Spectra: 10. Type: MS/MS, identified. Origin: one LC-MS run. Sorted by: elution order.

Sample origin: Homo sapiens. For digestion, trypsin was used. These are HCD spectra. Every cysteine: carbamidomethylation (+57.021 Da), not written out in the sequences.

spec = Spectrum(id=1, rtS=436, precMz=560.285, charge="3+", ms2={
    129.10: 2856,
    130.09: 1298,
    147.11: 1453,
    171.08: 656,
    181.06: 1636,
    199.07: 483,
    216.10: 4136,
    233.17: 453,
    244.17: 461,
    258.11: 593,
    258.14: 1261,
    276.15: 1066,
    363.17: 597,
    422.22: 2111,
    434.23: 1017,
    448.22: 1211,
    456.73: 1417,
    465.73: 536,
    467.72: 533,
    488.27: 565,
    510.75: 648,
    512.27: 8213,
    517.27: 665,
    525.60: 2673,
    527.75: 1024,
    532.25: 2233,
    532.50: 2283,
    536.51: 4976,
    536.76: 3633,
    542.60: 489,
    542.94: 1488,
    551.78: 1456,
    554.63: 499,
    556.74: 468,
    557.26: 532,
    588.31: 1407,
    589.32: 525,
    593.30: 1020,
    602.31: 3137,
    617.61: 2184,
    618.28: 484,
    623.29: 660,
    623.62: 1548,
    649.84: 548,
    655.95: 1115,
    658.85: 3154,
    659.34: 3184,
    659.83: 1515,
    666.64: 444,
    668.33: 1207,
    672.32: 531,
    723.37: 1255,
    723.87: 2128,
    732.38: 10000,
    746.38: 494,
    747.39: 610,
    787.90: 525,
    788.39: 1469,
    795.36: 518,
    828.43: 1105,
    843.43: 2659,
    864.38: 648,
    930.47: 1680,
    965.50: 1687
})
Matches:
1) SQFITHHRTHTGEK: confident, 99%
Chemical formula: C72H111N25O22
Annotated peaks:
m/z 732.38: y_12^2
m/z 216.10: b_2
m/z 659.34: y_11^2 isotope
m/z 658.85: y_11^2
m/z 602.31: y_10^2
m/z 129.10: y_1-H2O
m/z 723.87: y_12-NH3^2
m/z 965.50: y_8
m/z 551.78: y_9^2
m/z 147.11: y_1
m/z 130.09: y_1-NH3
m/z 258.14: y_2-H2O
m/z 723.37: y_12-H2O^2
m/z 828.43: y_7
m/z 276.15: y_2
m/z 593.30: y_10-H2O^2
m/z 434.23: y_4
m/z 363.17: b_3
m/z 649.84: y_11-H2O^2
m/z 672.32: y_6
m/z 787.90: y_13-NH3^2
m/z 199.07: b_2-NH3

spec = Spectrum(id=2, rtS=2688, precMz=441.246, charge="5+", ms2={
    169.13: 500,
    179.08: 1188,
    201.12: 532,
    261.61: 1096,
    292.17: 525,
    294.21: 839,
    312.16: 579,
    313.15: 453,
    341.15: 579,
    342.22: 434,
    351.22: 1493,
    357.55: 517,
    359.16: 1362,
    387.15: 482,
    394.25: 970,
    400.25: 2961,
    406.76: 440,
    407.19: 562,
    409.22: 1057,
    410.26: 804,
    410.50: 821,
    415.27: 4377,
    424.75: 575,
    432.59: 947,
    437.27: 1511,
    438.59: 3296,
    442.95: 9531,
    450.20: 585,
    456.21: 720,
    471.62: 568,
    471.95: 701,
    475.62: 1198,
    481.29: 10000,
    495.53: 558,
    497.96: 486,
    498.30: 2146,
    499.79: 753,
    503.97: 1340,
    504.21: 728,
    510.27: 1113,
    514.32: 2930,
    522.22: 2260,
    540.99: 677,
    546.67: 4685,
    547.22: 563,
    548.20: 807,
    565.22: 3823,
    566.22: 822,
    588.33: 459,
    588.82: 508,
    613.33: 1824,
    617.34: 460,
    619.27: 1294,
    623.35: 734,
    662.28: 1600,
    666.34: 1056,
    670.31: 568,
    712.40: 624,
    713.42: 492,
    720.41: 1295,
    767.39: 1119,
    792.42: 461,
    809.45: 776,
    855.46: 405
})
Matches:
1) [Carbamyl]-YKDDPVDLRLDIERRKK: confident, 99%
Chemical formula: C95H160N30O30
Annotated peaks:
m/z 481.29: y_11^3
m/z 442.95: y_10^3
m/z 546.67: y_13^3
m/z 415.27: y_6^2
m/z 565.22: b_4
m/z 514.32: y_12^3
m/z 498.30: internal-DLRL
m/z 662.28: b_5
m/z 359.16: internal-KDD
m/z 179.08: a_1
m/z 294.21: y_4^2
m/z 548.20: b_4-NH3
m/z 623.35: y_15^3
m/z 456.21: internal-KDDP
m/z 450.20: b_3
m/z 312.16: internal-DPV
m/z 406.76: y_6-NH3^2

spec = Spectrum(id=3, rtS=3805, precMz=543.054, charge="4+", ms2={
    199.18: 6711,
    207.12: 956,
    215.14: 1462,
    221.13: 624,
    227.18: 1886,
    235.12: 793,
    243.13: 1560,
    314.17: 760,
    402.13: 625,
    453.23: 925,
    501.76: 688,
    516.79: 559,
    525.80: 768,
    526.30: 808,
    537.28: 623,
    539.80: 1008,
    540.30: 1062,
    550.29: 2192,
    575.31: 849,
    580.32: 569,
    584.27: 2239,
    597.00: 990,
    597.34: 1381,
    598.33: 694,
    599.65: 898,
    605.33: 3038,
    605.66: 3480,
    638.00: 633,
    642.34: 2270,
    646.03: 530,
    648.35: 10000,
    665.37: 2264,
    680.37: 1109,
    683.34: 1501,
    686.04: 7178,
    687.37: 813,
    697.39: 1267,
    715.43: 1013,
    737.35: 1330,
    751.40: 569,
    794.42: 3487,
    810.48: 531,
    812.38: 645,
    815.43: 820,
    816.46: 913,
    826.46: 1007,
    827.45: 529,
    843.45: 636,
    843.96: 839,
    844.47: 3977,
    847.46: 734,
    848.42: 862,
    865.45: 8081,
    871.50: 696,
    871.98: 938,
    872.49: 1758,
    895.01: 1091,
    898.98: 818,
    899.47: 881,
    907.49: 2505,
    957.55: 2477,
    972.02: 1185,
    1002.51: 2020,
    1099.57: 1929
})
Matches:
1) ILEALQRVFPHAEFRTNK: confident, 99%
Chemical formula: C99H157N29O26
Annotated peaks:
m/z 648.35: y_16^3
m/z 865.45: y_7
m/z 686.04: y_17^3
m/z 199.18: a_2
m/z 794.42: y_6
m/z 605.33: y_15^3
m/z 907.49: y_15^2
m/z 665.37: y_5
m/z 550.29: y_9^2
m/z 1002.51: y_8
m/z 1099.57: y_9
m/z 227.18: b_2
m/z 243.13: internal-LE
m/z 215.14: internal-LE-CO
m/z 972.02: y_16^2
m/z 826.46: b_14^2
m/z 207.12: internal-PH-CO
m/z 871.98: y_14^2
m/z 453.23: internal-FPHA
m/z 848.42: y_7-NH3
m/z 815.43: y_13^2
m/z 898.98: y_15-NH3^2
m/z 235.12: internal-PH
m/z 314.17: internal-LEA
m/z 501.76: y_8^2
m/z 751.40: y_12^2

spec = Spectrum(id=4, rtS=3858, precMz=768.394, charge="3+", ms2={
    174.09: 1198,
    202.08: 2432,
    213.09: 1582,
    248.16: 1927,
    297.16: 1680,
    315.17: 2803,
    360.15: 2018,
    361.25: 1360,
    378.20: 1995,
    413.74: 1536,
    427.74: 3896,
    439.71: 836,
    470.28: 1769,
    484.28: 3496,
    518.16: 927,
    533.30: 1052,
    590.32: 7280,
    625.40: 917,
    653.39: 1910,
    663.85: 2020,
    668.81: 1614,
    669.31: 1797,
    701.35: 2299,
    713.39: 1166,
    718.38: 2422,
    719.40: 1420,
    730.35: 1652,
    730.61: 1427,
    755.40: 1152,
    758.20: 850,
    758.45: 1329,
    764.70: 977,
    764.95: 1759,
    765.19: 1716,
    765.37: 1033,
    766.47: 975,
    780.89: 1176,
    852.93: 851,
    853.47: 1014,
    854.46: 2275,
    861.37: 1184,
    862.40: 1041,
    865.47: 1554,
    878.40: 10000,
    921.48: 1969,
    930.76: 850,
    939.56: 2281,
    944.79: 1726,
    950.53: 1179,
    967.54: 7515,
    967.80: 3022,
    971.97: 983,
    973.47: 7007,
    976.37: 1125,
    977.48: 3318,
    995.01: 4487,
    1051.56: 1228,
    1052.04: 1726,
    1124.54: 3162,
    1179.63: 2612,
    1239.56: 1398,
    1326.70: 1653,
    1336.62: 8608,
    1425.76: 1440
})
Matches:
1) NSIFHRVIPDFVCQGGDITK: confident, 99%
Chemical formula: C102H159N29O30S
Annotated peaks:
m/z 878.40: y_8
m/z 1336.62: y_12
m/z 967.54: b_8
m/z 590.32: y_6
m/z 995.01: y_17^2
m/z 427.74: b_7^2
m/z 484.28: b_8^2
m/z 977.48: y_9
m/z 1124.54: y_10
m/z 315.17: b_3
m/z 1179.63: b_10
m/z 202.08: b_2
m/z 718.38: y_7
m/z 701.35: y_7-NH3
m/z 939.56: a_8
m/z 854.46: b_7
m/z 663.85: b_11^2
m/z 360.15: internal-PDF
m/z 378.20: b_6^2
m/z 921.48: y_16^2
m/z 248.16: y_2
m/z 669.31: y_12^2 isotope
m/z 297.16: b_3-H2O
m/z 1326.70: b_11
m/z 668.81: y_12^2
m/z 213.09: internal-PD
m/z 1425.76: b_12
m/z 1239.56: y_11
m/z 361.25: y_3
m/z 174.09: a_2
m/z 861.37: y_8-NH3
m/z 950.53: b_8-NH3
m/z 713.39: b_12^2
m/z 755.40: b_6
m/z 533.30: y_5
m/z 971.97: b_17^2
m/z 852.93: y_15^2
m/z 439.71: y_8^2

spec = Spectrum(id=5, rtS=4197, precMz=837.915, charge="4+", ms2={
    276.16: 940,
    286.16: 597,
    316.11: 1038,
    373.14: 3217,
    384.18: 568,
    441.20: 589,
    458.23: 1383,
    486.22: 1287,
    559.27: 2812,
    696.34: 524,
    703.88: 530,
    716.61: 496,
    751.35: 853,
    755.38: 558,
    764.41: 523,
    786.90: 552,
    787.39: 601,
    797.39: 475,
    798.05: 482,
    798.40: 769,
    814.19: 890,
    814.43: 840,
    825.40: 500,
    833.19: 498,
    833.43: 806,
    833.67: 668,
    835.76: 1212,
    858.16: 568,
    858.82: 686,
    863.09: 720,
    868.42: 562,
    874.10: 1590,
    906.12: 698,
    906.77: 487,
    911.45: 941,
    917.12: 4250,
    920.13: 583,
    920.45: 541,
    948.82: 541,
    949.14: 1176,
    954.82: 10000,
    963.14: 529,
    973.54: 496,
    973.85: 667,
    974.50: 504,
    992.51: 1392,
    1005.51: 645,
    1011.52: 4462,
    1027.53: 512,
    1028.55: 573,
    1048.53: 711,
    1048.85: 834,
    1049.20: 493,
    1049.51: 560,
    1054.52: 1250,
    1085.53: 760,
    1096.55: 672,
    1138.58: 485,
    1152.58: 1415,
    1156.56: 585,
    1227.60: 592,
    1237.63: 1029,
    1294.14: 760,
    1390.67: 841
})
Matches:
1) DAEGILEDLQSYRGAGHEIREAIQHPADEK at M+1: fairly confident, 90%
Chemical formula: C142H223N43O51
Annotated peaks:
m/z 954.82: y_25^3
m/z 1011.52: y_27^3
m/z 917.12: y_24^3
m/z 373.14: b_4
m/z 559.27: y_5
m/z 874.10: y_23^3
m/z 992.51: y_26^3
m/z 458.23: a_5
m/z 486.22: b_5
m/z 1054.52: y_28^3
m/z 835.76: y_22^3
m/z 316.11: b_3
m/z 276.16: y_2
m/z 755.38: y_20^3
m/z 920.45: y_8-NH3
m/z 703.88: y_12^2
m/z 696.34: y_6

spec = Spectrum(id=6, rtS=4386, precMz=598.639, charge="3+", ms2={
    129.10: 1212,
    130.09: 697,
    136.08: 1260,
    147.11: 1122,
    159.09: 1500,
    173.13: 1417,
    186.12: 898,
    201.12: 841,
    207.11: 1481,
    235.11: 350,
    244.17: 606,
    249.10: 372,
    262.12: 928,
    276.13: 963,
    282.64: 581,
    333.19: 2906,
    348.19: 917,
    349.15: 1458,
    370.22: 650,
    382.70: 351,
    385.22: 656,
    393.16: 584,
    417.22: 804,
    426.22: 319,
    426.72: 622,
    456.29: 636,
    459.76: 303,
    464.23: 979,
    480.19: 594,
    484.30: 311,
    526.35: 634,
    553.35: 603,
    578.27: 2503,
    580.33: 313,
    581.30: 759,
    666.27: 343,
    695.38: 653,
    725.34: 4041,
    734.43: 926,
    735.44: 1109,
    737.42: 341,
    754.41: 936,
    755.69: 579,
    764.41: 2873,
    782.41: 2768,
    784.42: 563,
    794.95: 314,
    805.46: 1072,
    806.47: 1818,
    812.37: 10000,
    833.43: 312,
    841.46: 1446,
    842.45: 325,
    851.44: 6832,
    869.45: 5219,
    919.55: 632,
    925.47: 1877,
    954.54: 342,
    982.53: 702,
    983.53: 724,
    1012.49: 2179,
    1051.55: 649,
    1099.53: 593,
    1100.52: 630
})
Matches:
1) NVRIDPSSLSFNMWK: confident, 99%
Chemical formula: C80H124N22O23S
Annotated peaks:
m/z 812.37: y_6
m/z 851.44: b_8-H2O
m/z 869.45: b_8
m/z 725.34: y_5
m/z 333.19: y_2
m/z 764.41: b_7-H2O
m/z 782.41: b_7
m/z 578.27: y_4
m/z 1012.49: y_8
m/z 925.47: y_7
m/z 159.09: imm. W
m/z 207.11: internal-SF-CO
m/z 349.15: internal-SFN
m/z 841.46: a_8
m/z 173.13: internal-SL-CO
m/z 129.10: y_1-H2O
m/z 147.11: y_1
m/z 464.23: y_3
m/z 262.12: internal-FN
m/z 348.19: b_6^2
m/z 186.12: a_2
m/z 201.12: internal-SL
m/z 581.30: b_5-NH3
m/z 983.53: b_9 isotope
m/z 982.53: b_9
m/z 130.09: y_1-NH3
m/z 385.22: internal-RID
m/z 695.38: b_6
m/z 370.22: b_3
m/z 1051.55: b_10-H2O
m/z 1100.52: y_9 isotope
m/z 480.19: internal-SFNM
m/z 1099.53: y_9
m/z 393.16: internal-FNM
m/z 382.70: b_7-H2O^2
m/z 235.11: internal-SF
m/z 954.54: a_9
m/z 426.22: b_8-H2O^2

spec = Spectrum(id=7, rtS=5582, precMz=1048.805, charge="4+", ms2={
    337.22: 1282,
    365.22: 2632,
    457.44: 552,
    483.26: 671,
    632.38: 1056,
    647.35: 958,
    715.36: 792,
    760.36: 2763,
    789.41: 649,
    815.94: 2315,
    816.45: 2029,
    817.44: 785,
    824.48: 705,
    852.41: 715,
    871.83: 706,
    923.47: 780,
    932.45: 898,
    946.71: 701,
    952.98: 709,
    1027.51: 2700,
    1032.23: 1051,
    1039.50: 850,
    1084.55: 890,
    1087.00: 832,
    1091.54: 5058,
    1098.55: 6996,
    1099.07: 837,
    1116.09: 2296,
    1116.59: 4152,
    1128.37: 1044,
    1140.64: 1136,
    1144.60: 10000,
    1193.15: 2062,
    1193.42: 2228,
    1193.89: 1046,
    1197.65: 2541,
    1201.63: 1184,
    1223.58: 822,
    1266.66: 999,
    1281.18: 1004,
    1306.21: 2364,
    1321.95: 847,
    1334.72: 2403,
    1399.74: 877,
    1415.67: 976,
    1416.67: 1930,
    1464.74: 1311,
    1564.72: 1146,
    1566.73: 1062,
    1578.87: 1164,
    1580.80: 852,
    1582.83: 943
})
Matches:
1) YGPELEAPGLAPLSQGPLLGPEAVTRIPYLPAAGEVEQYK at M+1: fairly confident, 85%
Chemical formula: C193H300N46O58
Annotated peaks:
m/z 1144.60: y_21^2
m/z 1098.55: b_11
m/z 1091.54: y_10
m/z 1116.59: y_20^2 isotope
m/z 760.36: b_7
m/z 1027.51: b_10
m/z 1334.72: y_25^2
m/z 1306.21: y_24^2
m/z 1116.09: y_20^2
m/z 1464.74: y_13
m/z 1580.80: b_16
m/z 852.41: y_7
m/z 483.26: internal-PLSQG
m/z 789.41: y_14^2

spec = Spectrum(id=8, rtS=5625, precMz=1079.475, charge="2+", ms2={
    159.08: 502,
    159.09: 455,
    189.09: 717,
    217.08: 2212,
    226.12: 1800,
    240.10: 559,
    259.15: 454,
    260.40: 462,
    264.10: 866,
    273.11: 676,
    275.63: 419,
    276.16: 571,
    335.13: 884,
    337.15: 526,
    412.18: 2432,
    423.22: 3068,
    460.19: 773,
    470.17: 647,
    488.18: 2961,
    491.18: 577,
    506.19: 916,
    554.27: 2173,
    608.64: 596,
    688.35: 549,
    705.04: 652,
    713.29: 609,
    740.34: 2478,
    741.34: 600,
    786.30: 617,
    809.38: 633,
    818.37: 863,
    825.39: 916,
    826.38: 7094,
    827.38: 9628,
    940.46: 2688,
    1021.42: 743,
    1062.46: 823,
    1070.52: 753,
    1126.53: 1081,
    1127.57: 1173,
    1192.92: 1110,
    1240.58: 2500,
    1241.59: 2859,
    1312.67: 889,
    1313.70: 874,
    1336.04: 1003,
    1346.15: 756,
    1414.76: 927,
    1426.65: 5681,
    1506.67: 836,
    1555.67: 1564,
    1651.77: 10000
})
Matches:
1) SEMGTPQGENWLSWMFEK at M+1: fairly confident, 90%
Chemical formula: C96H137N23O30S2
Annotated peaks:
m/z 1651.77: y_13
m/z 827.38: y_6
m/z 826.38: y_13^2
m/z 1426.65: y_11
m/z 423.22: y_3
m/z 488.18: b_5-H2O
m/z 1241.59: y_9 isotope
m/z 940.46: y_7
m/z 1240.58: y_9
m/z 740.34: y_5
m/z 412.18: internal-PQGE
m/z 217.08: b_2
m/z 554.27: y_4
m/z 226.12: internal-PQ
m/z 1126.53: y_8
m/z 506.19: b_5
m/z 189.09: a_2
m/z 713.29: b_7-H2O
m/z 276.16: y_2
m/z 159.08: internal-GT
m/z 159.09: imm. W

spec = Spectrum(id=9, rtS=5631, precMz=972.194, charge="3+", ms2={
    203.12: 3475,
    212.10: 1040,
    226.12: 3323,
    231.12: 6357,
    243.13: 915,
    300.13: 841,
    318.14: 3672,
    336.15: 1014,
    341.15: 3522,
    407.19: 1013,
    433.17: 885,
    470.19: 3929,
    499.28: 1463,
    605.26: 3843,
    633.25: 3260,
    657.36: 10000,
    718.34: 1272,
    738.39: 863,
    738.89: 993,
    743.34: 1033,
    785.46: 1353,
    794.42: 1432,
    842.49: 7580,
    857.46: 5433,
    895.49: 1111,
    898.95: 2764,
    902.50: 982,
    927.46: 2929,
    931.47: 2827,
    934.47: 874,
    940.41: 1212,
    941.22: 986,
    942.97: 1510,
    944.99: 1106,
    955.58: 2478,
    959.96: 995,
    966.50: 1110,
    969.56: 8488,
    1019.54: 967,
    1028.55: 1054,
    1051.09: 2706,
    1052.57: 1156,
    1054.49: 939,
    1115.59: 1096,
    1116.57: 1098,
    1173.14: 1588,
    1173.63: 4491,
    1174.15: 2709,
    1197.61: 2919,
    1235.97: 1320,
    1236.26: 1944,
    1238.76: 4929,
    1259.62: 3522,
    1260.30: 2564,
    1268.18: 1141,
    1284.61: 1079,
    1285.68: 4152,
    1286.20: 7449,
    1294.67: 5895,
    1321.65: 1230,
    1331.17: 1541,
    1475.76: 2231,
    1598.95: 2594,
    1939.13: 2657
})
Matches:
1) VMIPQDEYPEINFVGLLIGPRGNTLK at M+1: fairly confident, 90%
Chemical formula: C133H213N33O38S
Annotated peaks:
m/z 969.56: y_18^2
m/z 842.49: y_8
m/z 231.12: b_2
m/z 857.46: y_23^3
m/z 1238.76: y_12
m/z 1173.63: y_21^2 isotope
m/z 1285.68: y_23^2
m/z 470.19: internal-PQDE
m/z 341.15: internal-PQD
m/z 203.12: a_2
m/z 633.25: internal-PQDEY
m/z 1051.09: y_19^2
m/z 1598.95: y_15
m/z 955.58: y_9
m/z 1173.14: y_21^2
m/z 785.46: y_7

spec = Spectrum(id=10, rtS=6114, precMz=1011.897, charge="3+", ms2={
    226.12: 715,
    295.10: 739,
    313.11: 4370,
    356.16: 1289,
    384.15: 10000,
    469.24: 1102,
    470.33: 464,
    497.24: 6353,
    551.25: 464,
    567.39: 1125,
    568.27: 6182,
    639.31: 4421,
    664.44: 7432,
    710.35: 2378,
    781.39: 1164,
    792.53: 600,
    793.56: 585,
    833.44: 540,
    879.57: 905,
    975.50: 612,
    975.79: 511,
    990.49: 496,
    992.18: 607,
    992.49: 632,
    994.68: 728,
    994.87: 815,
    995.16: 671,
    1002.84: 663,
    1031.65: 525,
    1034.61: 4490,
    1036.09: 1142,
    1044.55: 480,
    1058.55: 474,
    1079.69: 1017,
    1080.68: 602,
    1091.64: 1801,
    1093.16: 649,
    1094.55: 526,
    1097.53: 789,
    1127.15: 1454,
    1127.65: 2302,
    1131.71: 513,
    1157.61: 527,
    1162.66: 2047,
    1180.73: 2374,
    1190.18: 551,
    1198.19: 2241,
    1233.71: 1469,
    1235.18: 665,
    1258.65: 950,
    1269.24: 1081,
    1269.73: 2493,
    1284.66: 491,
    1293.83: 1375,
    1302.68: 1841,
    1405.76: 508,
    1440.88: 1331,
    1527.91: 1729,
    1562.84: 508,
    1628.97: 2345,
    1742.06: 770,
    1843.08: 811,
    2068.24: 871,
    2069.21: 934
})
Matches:
1) [Gln->pyro-Glu]-QSNALAAAAANPQTLTSFITSLSKPPPLIK: confident, 99%
Chemical formula: C137H225N35O42
Annotated peaks:
m/z 384.15: b_4
m/z 664.44: y_6
m/z 497.24: b_5
m/z 568.27: b_6
m/z 1034.61: y_19^2
m/z 639.31: b_7
m/z 313.11: b_3
m/z 710.35: b_8
m/z 1180.73: y_11
m/z 1628.97: y_15
m/z 1127.65: y_21^2 isotope
m/z 1198.19: y_23^2
m/z 1162.66: y_22^2
m/z 1091.64: y_20^2
m/z 1527.91: y_14
m/z 1233.71: y_24^2
m/z 1127.15: y_21^2
m/z 1293.83: y_12
m/z 1440.88: y_13
m/z 356.16: a_4
m/z 781.39: b_9
m/z 567.39: y_5
m/z 469.24: a_5
m/z 1269.24: y_25^2
m/z 1079.69: y_10
m/z 879.57: y_8
m/z 2068.24: y_19
m/z 1843.08: y_17
m/z 1742.06: y_16
m/z 295.10: b_3-H2O
m/z 226.12: internal-PQ
m/z 792.53: y_7
m/z 551.25: b_6-NH3
m/z 470.33: y_4